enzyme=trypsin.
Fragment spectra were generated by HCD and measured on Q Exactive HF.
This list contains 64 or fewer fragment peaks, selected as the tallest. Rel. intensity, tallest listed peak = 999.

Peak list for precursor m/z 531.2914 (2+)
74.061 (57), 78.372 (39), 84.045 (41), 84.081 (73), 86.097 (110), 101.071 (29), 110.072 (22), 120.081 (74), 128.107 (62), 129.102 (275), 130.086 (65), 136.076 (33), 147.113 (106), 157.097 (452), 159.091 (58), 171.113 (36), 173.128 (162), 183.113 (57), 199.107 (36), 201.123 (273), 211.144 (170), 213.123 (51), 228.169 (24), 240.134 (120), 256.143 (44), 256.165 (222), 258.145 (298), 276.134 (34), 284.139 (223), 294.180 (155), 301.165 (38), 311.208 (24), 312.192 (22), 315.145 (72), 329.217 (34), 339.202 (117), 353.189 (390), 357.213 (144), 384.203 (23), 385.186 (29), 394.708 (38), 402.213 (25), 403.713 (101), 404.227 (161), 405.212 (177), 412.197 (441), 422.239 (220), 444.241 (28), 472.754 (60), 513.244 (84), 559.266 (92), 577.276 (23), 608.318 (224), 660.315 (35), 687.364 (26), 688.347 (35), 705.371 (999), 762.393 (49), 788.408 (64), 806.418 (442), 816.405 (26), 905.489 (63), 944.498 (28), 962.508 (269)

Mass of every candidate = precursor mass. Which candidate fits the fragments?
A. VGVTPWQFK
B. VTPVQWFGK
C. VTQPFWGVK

A, i.e. VGVTPWQFK. Matched b and y ions: 13 for A, 3 for B and 4 for C.

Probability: 99%
Interpreted peaks:
y1	147.113
y2	294.180
y3	422.239
y4	608.318
y5	705.371
y5²⁺	353.189
y6	806.418
y6²⁺	403.713
y7	905.489
y8	962.508
b2	157.097
b3	256.165
b4	357.213
y1-NH3	130.086
y3-H2O	404.227
y3-NH3	405.212
y5-NH3	688.347
y6-H2O	788.408
y6-H2O²⁺	394.708
y7-H2O²⁺	444.241
y8-H2O	944.498
y8-H2O²⁺	472.754
b4-H2O	339.202
a2	129.102
a3	228.169
a4	329.217
int TP-CO	171.113
int VT-CO	173.128
int VT-H2O	183.113
int TP	199.107
int VT	201.123
int GVT-H2O	240.134
int PW-CO	256.143
int GVT	258.145
int QF	276.134
int PW	284.139
int WQ	315.145
int TPW	385.186
int PWQ	412.197
int TPWQ	513.244
int PWQF	559.266
T immonium	74.061
Q-NH3 immonium	84.045
K-NH3 immonium	84.081
Q immonium	101.071
F immonium	120.081
W immonium	159.091